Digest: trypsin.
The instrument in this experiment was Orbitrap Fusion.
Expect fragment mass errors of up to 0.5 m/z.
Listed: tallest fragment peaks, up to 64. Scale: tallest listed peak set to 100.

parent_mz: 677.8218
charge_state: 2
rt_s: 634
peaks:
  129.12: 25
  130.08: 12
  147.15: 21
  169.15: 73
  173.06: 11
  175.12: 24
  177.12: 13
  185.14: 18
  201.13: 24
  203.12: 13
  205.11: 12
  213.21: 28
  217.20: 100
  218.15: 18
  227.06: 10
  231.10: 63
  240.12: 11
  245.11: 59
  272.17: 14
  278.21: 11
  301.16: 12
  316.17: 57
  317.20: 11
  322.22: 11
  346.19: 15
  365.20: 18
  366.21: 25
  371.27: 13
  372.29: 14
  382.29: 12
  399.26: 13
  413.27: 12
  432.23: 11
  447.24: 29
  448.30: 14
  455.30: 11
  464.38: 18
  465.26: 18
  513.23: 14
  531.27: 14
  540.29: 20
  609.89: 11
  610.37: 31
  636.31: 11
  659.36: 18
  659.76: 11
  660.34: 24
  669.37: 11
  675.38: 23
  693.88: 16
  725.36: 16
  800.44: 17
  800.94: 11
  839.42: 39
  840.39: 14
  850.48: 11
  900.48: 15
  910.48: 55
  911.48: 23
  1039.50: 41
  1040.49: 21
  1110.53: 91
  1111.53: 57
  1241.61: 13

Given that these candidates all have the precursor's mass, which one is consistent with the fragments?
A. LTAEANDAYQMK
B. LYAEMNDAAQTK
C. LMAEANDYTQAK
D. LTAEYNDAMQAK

Choice C (LMAEANDYTQAK). b and y ions matched to peaks: 3 for A, 4 for B, 14 for C and 4 for D.

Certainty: 99%
Interpreted peaks:
m/z 217.20: a(2)
m/z 1110.53: y(10)
m/z 245.11: b(2)
m/z 316.17: b(3)
m/z 1111.53: y(10) isotope
m/z 910.48: y(8)
m/z 1039.50: y(9)
m/z 839.42: y(7)
m/z 610.37: y(5)
m/z 447.24: y(4)
m/z 129.12: y(1)-H2O
m/z 201.13: y(2)-NH3
m/z 911.48: y(8) isotope
m/z 147.15: y(1)
m/z 1040.49: y(9) isotope
m/z 218.15: y(2)
m/z 725.36: y(6)
m/z 346.19: y(3)
m/z 840.39: y(7) isotope
m/z 1241.61: y(11)
m/z 227.06: b(2)-H2O